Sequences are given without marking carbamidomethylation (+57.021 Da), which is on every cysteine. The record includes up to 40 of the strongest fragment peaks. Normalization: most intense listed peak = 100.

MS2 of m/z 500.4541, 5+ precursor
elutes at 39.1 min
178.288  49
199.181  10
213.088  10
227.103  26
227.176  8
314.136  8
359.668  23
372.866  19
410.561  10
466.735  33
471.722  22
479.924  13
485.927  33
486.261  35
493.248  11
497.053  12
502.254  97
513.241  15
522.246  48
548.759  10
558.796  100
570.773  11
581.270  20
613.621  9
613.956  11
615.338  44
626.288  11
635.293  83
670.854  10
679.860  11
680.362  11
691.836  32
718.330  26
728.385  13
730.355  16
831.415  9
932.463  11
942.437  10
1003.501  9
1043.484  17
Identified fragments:
y5	581.270
y6 +H	718.330
y6++	359.668
y7 +I	831.415
y8 +T	932.463
y8++	466.735
y9 +A	1003.501
y9++	502.254
y10++ +I	558.796
y10+++	372.866
y11++ +I	615.338
y11+++	410.561
y12++ +E	679.860
y13++ +P	728.385
y13+++	485.927
b6	730.355
b8 +PD	942.437
b8++	471.722
b9 +T	1043.484
b9++	522.246
b10++ +P	570.773
b11++ +E	635.293
b12++ +I	691.836
y9-H2O++	493.248
y12-H2O++	670.854
b9-H2O++	513.241
b11-H2O++	626.288
prec-NH3^5	497.053
internal-II-CO	199.181
internal-PD	213.088
internal-PE	227.103
internal-II	227.176
internal-TPD	314.136
y13+++ isotope	486.261
y12++ isotope	680.362
Candidate sequences:
  KHFESTPDTPEIIATIHGEGYR (99%)
Theoretical neutral mass: 2497.2238 Da
Error: +4.1 ppm
Share of listed intensity explained: 90%
Cleavages seen: 11 of 21
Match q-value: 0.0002
Neutral mass: 2497.234 Da

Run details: Source organism: Escherichia coli. Sample conditions: fraction: peptide SEC fraction 8. Proteolysis was carried out with trypsin. Fragmentation: HCD; instrument: Orbitrap Fusion Lumos.